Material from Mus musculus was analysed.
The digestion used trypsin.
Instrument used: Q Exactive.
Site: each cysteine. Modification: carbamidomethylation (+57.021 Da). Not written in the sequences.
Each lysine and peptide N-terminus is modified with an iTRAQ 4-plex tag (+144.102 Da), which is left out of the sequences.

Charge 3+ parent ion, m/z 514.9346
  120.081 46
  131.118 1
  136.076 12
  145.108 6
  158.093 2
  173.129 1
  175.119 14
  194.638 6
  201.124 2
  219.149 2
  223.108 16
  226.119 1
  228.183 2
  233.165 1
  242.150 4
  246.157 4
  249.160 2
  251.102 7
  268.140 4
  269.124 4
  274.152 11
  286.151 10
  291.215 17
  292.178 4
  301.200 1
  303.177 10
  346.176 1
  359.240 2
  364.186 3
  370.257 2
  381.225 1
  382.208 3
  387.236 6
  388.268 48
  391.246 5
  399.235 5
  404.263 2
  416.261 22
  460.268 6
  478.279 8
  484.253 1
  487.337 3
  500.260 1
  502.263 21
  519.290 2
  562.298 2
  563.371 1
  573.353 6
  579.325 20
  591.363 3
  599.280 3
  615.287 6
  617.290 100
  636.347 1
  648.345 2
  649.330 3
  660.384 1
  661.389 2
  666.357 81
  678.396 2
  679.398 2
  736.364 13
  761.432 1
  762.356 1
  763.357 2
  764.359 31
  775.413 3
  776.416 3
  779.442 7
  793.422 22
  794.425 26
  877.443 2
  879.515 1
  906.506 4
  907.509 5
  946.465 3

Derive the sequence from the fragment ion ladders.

The precursor ion at m/z 514.9346 carries charge 3+, so its neutral mass is 1541.782 Da.

y series | from C-terminus | start H2O + H+ (19.018):
y1 175.119: +156.101 = R
y2 303.177: +128.058 = Q
y3 416.261: +113.084 = L/I
y4 579.325: +163.064 = Y
y5 666.357: +87.032 = S
y6 779.442: +113.085 = L/I
From the final y ion to the full peptide (MH+): 763.35 = an open gap

b ladder from the N-terminus, baseline proton = 1.007:
b1 274.152: +273.145 = E with the terminal +144.10
b2 387.236: +113.084 = L/I
b3 502.263: +115.027 = maybe D
b4 617.290: +115.027 = D
b5 764.359: +147.069 = F
b6 877.443: +113.084 = L/I

From these steps alone: EL[gap 115.027]DFLSYLQR. I and L are not distinguished.

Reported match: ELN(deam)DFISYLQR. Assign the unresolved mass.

115.027 = N(deam) (calculated 115.027)
Its calculated mass is 1541.785 Da, and the precursor gives 1541.782.

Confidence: 0.99
Ion assignments: 175.119 is y1; 303.177 is y2; 416.261 is y3; 579.325 is y4; 666.357 is y5; 779.442 is y6; 274.152 is b1; 387.236 is b2; 502.263 is b3; 617.290 is b4; 764.359 is b5; 877.443 is b6; 158.093 is y1-NH3; 286.151 is y2-NH3; 399.235 is y3-NH3; 562.298 is y4-NH3; 648.345 is y5-H2O; 649.330 is y5-NH3; 761.432 is y6-H2O; 484.253 is b3-H2O; 599.280 is b4-H2O; 946.465 is b7-H2O; 246.157 is a1; 359.240 is a2; 736.364 is a5; 173.129 is internal IS-CO; 201.124 is internal IS; 223.108 is internal SY-CO; 242.150 is internal LQ; 251.102 is internal SY; 346.176 is internal ISY-H2O; 364.186 is internal ISY; 120.081 is immonium F; 136.076 is immonium Y; 145.108 is whole tag